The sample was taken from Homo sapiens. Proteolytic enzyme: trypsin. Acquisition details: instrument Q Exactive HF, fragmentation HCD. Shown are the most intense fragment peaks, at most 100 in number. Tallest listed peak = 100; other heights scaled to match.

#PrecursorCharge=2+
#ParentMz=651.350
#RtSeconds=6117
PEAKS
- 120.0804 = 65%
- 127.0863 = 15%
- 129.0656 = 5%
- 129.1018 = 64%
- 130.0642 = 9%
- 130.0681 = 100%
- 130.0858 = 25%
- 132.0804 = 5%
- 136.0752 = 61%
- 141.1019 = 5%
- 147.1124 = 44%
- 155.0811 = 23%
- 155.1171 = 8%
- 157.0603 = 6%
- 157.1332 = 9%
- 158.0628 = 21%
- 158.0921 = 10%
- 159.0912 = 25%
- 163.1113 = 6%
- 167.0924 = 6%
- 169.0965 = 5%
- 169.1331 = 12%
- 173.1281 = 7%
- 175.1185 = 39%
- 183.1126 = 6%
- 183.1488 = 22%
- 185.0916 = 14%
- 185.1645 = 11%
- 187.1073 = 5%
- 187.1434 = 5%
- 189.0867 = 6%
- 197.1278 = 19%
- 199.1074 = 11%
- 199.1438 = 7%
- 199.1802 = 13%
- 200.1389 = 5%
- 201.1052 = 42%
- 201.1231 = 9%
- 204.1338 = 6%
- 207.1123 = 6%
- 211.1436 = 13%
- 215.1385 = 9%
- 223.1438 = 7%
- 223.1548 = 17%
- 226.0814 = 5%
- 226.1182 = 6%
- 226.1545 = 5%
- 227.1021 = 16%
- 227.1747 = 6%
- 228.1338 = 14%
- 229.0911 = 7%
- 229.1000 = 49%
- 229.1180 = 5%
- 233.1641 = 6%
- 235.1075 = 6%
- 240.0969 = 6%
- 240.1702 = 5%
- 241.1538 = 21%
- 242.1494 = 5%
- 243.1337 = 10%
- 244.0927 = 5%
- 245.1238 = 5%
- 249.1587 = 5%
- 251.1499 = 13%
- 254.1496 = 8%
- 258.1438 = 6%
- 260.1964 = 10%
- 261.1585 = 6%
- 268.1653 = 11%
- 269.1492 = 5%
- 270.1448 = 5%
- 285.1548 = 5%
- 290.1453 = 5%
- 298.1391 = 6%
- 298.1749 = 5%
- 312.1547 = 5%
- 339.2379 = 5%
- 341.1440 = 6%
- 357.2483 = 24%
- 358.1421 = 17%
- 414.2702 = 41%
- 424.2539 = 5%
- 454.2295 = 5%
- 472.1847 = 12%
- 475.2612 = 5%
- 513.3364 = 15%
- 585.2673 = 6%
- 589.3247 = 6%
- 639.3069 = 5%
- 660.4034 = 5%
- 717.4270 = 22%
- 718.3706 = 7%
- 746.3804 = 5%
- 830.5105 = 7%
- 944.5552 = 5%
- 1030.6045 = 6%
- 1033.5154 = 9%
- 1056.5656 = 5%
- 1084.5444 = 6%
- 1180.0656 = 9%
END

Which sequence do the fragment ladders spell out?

The precursor m/z of 651.350 at charge 2+ translates to a neutral mass of 1300.685 Da.

The y-ion series, read from the C-terminus, with a start of 19.018 (water plus a proton):
y1 147.1124: +128.0946 = K
y2 260.1964: +113.0840 = L/I
y3 357.2483: +97.0519 = P
y4 414.2702: +57.0219 = G
y5 513.3364: +99.0662 = V
y6 660.4034: +147.0670 = F
y7 717.4270: +57.0236 = G
y8 830.5105: +113.0835 = L/I
y9 944.5552: +114.0447 = N
How far from the last y ion to MH+? 357.14 = a stretch that the mass alone does not identify

b ions read from the N-terminal end; the starting point is a proton (1.007):
b1 158.0628: +157.0555 = M with the terminal +26.02
b2 229.1000: +71.0372 = A
b3 358.1421: +129.0421 = E
b4 472.1847: +114.0426 = N
b5 585.2673: +113.0826 = L/I

[Delta:H(2)C(2)]-MAENLGFVGPLK is the matched peptide, and its calculated mass is 1300.685 Da. These steps cannot tell L from I.

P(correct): 0.90
Matched peaks: [(120.0804, "F immonium"), (129.1018, "y1-H2O"), (130.0681, "a1"), (130.0858, "y1-NH3"), (147.1124, "y1"), (158.0628, "b1"), (201.1052, "a2"), (229.1000, "b2"), (254.1496, "internal VGP"), (260.1964, "y2"), (268.1653, "internal GPL"), (285.1548, "internal NLG"), (339.2379, "y3-H2O"), (357.2483, "y3"), (358.1421, "b3"), (414.2702, "y4"), (472.1847, "b4"), (513.3364, "y5"), (585.2673, "b5"), (660.4034, "y6"), (717.4270, "y7"), (830.5105, "y8"), (944.5552, "y9"), (1056.5656, "y10-NH3")]